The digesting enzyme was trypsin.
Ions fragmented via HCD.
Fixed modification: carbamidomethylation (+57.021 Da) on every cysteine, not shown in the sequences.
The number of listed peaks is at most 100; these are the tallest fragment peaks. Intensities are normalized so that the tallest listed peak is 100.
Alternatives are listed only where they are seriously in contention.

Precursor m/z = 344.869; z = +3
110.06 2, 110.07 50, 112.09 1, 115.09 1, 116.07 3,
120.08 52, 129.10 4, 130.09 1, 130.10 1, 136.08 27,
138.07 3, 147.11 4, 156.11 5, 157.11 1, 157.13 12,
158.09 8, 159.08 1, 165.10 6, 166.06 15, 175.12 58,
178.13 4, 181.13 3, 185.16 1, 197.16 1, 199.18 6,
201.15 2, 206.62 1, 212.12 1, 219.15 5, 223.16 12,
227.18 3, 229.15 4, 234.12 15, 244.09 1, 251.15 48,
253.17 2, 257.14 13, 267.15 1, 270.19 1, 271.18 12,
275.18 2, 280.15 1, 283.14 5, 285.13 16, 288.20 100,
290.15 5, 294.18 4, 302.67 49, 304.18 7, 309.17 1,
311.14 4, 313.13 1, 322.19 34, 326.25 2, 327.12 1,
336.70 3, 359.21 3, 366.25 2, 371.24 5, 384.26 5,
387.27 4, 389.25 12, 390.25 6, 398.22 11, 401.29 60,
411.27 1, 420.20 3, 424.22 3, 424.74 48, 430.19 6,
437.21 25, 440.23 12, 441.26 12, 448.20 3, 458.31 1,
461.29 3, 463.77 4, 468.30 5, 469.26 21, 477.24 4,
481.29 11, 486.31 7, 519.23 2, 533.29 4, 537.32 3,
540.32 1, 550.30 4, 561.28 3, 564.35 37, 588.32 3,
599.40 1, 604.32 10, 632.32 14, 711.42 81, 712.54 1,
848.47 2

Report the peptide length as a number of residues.
A total of 8 residues.

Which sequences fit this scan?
{"ALHFYLIR": "high, 99%"}

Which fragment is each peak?
175.12 y(1); 288.20 y(2); 401.29 y(3); 201.15 y(3)(2+); 564.35 y(4); 711.42 y(5); 848.47 y(6); 424.74 y(6)(2+); 481.29 y(7)(2+); 322.19 b(3); 469.26 b(4); 632.32 b(5); 157.11 y(1)-H2O; 158.09 y(1)-NH3; 270.19 y(2)-H2O; 271.18 y(2)-NH3; 384.26 y(3)-NH3; 304.18 b(3)-H2O; 157.13 a(2); 441.26 a(4); 604.32 a(5); 199.18 internal LI-CO; 223.16 internal LH-CO; 227.18 internal LI; 251.15 internal LH; 257.14 internal HF-CO; 283.14 internal FY-CO; 285.13 internal HF; 311.14 internal FY; 398.22 internal LHF; 424.22 internal FYL; 448.20 internal HFY; 561.28 internal LHFY; 110.07 H immonium; 112.09 R-NH3 immonium; 120.08 F immonium; 136.08 Y immonium

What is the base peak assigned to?
Peak m/z 288.20 -> y(2): the last 2 residues (IR), charge 1+.

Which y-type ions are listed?
y1, y2, y3, y4, y5, y6 and y7.

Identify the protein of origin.
Ecto-ADP-ribosyltransferase 5 (ART5, Q96L15), residues 132 to 139.

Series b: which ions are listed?
b3, b4 and b5.